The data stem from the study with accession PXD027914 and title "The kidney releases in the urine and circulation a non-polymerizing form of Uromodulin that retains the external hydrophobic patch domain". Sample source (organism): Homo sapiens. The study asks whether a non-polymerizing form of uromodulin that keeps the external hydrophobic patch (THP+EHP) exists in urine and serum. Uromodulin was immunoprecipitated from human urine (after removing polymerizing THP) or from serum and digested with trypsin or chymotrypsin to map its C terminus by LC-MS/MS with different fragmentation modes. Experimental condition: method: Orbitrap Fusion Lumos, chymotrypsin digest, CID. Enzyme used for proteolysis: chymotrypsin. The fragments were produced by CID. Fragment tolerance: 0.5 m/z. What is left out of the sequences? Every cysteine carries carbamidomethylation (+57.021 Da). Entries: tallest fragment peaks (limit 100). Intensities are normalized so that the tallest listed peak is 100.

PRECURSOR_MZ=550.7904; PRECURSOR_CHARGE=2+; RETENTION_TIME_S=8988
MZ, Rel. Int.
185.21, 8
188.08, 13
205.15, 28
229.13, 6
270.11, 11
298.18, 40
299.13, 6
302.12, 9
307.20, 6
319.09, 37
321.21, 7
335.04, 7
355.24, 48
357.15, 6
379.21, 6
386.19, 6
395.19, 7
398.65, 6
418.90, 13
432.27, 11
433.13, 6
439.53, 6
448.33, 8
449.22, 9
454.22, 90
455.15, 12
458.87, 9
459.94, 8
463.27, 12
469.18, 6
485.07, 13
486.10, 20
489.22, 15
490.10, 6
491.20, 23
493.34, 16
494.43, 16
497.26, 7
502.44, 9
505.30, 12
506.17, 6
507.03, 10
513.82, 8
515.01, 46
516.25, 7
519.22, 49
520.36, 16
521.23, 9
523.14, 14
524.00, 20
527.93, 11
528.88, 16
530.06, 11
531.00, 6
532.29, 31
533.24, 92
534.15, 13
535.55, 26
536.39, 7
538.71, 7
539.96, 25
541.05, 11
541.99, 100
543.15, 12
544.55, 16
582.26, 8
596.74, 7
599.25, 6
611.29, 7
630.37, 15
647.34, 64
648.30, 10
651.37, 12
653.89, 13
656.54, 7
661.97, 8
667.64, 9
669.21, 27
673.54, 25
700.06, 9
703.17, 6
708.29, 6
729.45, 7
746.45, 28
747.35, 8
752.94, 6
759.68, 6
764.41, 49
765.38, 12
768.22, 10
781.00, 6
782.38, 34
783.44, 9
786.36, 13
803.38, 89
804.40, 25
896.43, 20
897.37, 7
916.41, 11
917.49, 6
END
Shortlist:
#1 [Acetyl]-AALGVQSINW 0.99
Share of listed intensity explained: 49%
Bond coverage: 8 of 9
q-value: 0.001
Organism: Homo sapiens
Order not shown by the fragments: A1-A2
Ions assigned: 541.99: parent-H2O²⁺ | 454.22: b5 | 803.38: y7 | 647.34: y5 | 764.41: b8-H2O | 519.22: y4 | 355.24: b4 | 298.18: b3 | 319.09: y2 | 782.38: b8 | 746.45: y6 | 205.15: y1 | 804.40: y7 13C | 896.43: b9 | 520.36: y4 13C | 786.36: y7-NH3 | 455.15: b5 13C | 651.37: b7-H2O | 916.41: y8 | 270.11: a3 | 432.27: y3 | 648.30: y5 13C | 783.44: b8 13C | 302.12: y2-NH3 | 185.21: b2 | 582.26: b6 | 747.35: y6 13C | 897.37: b9 13C | 917.49: y8 13C